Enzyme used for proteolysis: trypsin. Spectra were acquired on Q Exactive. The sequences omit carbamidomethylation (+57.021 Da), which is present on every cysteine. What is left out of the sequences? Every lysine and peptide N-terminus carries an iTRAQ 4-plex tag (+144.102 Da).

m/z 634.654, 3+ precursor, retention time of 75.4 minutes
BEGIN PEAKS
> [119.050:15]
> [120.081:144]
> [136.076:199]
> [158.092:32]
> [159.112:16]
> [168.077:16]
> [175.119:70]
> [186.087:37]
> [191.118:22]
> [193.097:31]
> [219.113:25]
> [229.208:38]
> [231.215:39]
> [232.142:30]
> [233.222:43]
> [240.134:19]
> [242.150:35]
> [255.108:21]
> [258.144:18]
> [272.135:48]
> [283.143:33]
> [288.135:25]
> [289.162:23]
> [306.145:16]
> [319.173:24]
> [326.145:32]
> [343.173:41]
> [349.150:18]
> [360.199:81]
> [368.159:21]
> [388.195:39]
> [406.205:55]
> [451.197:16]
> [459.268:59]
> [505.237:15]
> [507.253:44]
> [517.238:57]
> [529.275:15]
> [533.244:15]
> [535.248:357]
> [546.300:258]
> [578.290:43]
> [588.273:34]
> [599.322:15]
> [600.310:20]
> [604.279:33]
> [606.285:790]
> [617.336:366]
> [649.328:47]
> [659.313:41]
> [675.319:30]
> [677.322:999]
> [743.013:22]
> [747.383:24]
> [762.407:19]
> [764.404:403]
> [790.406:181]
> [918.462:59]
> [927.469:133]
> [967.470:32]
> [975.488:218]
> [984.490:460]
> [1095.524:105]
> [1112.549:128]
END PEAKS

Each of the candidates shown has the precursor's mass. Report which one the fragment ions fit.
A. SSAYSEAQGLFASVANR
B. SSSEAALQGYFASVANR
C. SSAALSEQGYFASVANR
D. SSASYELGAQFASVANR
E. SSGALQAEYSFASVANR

Answer: B
Ion types: b and y; matched: 9 for A, 19 for B, 15 for C, 9 for D and 9 for E.

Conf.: 0.99
Ions assigned: immonium F at 120.081, immonium Y at 136.076, y1-NH3 at 158.092, y1 at 175.119, internal-QG at 186.087, internal-FA-CO at 191.118, internal-FA at 219.113, b1 at 232.142, internal-ASV-H2O at 240.134, internal-LQ at 242.150, internal-ASV at 258.144, y2-NH3 at 272.135, internal-FAS-H2O at 288.135, y2 at 289.162, internal-FAS at 306.145, b2 at 319.173, y3-NH3 at 343.173, internal-QGY at 349.150, y3 at 360.199, internal-GYF at 368.159, b3-H2O at 388.195, b3 at 406.205, y4 at 459.268, a4 at 507.253, b4-H2O at 517.238, y5-NH3 at 529.275, b4 at 535.248, y5 at 546.300, a5 at 578.290, b5-H2O at 588.273, y6-H2O at 599.322, y6-NH3 at 600.310, b5 at 606.285, y6 at 617.336, a6 at 649.328, b6-H2O at 659.313, b6 at 677.322, y7-NH3 at 747.383, a7 at 762.407, y7 at 764.404, b7 at 790.406, b8 at 918.462, y8 at 927.469, y9-NH3 at 967.470, b9 at 975.488, y9 at 984.490, y10-NH3 at 1095.524, y10 at 1112.549